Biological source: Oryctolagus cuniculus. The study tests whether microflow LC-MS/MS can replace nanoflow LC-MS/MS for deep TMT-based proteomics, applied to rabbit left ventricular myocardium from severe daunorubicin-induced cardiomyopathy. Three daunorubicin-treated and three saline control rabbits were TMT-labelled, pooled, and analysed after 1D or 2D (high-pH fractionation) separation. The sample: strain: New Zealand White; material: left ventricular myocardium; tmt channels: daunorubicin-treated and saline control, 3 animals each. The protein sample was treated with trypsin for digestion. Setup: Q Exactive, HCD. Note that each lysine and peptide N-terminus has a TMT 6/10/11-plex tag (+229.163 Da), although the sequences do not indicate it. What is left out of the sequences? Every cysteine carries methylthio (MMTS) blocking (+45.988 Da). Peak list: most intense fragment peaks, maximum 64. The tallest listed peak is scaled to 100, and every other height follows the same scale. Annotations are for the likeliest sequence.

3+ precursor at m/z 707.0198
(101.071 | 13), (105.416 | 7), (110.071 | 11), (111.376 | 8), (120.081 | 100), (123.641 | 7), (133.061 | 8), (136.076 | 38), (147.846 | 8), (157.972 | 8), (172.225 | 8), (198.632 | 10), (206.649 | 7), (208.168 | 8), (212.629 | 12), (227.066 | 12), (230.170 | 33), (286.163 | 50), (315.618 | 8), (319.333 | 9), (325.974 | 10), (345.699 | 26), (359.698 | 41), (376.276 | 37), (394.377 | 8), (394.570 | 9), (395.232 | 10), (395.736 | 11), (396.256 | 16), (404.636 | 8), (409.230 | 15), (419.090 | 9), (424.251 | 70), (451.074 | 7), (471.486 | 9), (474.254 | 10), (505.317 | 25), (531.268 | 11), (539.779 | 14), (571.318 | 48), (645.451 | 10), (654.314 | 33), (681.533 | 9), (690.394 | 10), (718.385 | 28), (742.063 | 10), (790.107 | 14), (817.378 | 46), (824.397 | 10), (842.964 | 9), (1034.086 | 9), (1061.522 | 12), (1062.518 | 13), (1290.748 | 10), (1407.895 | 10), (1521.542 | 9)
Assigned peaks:
- imm(Q), 101.07
- imm(H), 110.07
- imm(F), 120.08
- imm(Y), 136.08
- b2 2+, 212.63
- whole tag, 230.17
- b3 2+, 286.16
- b4 2+, 359.70
- y1, 376.28
- a2, 396.26
- b5 2+, 409.23
- b2, 424.25
- y2, 505.32
- b7 2+, 531.27
- b3, 571.32
- y3, 654.31
- a4, 690.39
- b4, 718.39
- y4, 817.38
- b7, 1061.52
- b7 iso1, 1062.52
Peptide call: GHFFVEDQIYCEK
Confidence in the match: 0.99
Formula: C91[13C]8H145N19[15N]2O26S2
Error: +2.6 ppm
Share of listed intensity explained: 66%
From protein: PDZ and LIM domain 1 (PDLIM1, G1T5T8)
Protein positions: 298-310
Taxon: Oryctolagus cuniculus
Order not fixed by the main ion series: G1-H2, E6-D7, Q8-I9